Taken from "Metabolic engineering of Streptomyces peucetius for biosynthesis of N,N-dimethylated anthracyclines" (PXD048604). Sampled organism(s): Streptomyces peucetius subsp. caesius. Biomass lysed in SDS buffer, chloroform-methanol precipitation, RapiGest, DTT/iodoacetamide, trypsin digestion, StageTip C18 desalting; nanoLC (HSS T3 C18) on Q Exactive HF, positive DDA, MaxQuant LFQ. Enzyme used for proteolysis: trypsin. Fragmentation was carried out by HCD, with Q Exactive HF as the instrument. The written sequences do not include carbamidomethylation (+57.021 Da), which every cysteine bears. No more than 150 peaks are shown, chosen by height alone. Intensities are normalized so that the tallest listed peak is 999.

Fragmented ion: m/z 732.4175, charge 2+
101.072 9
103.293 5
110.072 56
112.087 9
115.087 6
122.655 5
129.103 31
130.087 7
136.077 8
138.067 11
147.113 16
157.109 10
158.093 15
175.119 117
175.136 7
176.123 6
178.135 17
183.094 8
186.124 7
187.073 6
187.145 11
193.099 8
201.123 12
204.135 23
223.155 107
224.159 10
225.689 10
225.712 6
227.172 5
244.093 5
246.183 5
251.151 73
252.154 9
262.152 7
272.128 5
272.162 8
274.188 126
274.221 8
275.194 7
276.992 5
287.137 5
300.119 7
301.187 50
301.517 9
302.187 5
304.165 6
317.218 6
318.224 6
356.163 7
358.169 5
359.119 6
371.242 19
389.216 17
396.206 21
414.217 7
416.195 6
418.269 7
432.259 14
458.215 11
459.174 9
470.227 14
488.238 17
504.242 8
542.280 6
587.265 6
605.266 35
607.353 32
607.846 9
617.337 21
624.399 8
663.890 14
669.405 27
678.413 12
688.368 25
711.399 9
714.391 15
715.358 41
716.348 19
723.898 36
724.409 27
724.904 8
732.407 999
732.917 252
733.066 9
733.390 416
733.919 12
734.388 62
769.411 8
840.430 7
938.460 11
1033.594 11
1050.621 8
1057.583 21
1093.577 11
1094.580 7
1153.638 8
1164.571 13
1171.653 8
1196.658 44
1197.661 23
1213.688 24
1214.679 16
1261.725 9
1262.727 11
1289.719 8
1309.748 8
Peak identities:
y1 175.119
y2 274.188
y3 371.242
y5 624.399
y9 1050.621
y10 1213.688
y10++ 607.353
y11++ 663.890
b2 251.151
b3 414.217
b4 542.280
b6 769.411
b7 840.430
b9 1093.577
b11 1289.719
y1-H2O 157.109
y1-NH3 158.093
y6-NH3 678.413
y9-NH3 1033.594
y10-NH3 1196.658
y11-NH3 1309.748
b3-H2O 396.206
a2 223.155
a11 1261.725
prec-NH3++ 723.898
imm. Q 101.072
imm. H 110.072
imm. R-NH3 112.087
imm. Y 136.077
y1 13C 176.123
a2 13C 224.159
b2 13C 252.154
b9 13C 1094.580
y10-NH3 13C 1197.661
a11 13C 1262.727
Match: HIYQNLAPRPVR (confident, 99%)
Chemical formula: C66H106N22O16; Calculated monoisotopic mass: 1462.8157 Da; Matched intensity: 26%; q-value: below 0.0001; Neutral mass: 1462.820 Da; Stretches of unproven order: N5-L6, P8-R9